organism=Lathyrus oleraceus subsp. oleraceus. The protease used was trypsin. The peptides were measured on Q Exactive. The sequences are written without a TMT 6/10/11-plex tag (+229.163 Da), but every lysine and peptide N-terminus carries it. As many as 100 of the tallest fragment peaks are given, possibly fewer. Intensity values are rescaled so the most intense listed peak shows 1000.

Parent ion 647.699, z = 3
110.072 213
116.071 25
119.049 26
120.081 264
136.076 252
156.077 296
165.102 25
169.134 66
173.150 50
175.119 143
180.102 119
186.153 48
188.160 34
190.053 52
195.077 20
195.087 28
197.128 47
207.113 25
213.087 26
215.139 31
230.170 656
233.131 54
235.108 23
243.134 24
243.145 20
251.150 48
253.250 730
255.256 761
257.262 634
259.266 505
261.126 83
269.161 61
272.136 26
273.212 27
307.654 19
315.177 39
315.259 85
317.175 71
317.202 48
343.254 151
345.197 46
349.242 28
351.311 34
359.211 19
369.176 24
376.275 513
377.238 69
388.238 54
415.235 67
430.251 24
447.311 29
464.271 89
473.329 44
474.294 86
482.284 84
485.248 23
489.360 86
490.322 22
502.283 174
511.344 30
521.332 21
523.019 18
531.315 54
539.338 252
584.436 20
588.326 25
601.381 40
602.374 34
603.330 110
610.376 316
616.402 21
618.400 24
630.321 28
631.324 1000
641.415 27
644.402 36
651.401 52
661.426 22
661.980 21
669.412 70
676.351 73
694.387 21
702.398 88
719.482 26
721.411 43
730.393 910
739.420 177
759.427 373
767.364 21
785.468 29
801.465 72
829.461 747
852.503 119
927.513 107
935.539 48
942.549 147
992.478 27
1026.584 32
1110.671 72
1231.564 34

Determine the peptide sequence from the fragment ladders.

Neutral mass 1940.075 Da (precursor m/z 647.699, 3+).

Start at 19.018 (water plus a proton) and follow the y series from the C-terminus:
y1 376.275: +357.257 = K(+229.16)
y2 539.338: +163.063 = Y
y3 610.376: +71.038 = A
y4 739.420: +129.044 = E
y5 852.503: +113.083 = L/I
Mass difference, last y ion to MH+: 1088.58 = an unassigned stretch

From a start of one proton (1.007), the b ions read from the N-terminal end:
b1 317.202: +316.195 = S with the terminal +229.16
b2 388.238: +71.036 = A
b3 502.283: +114.045 = N
b4 631.324: +129.041 = E
b5 730.393: +99.069 = V
b6 829.461: +99.068 = V
b7 942.549: +113.088 = L/I

From b 942.549, y 852.503 and the neutral mass: 147.04 = M(+15.99)

It matches SANEVVLM(+15.99)IEAYK, which is 1940.069 Da by calculation. The ladders do not distinguish L from I.

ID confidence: 0.99
Identified fragments: 631.324 [b4] | 730.393 [b5] | 829.461 [b6] | 230.170 [tag ion] | 376.275 [y1] | 610.376 [y3] | 539.338 [y2] | 136.076 [Y immonium] | 739.420 [y4] | 502.283 [b3] | 942.549 [b7] | 852.503 [y5] | 603.330 [a4] | 702.398 [a5] | 801.465 [a6] | 388.238 [b2] | 935.539 [y6-CH4SO] | 317.202 [b1] | 721.411 [y4-H2O] | 521.332 [y2-H2O]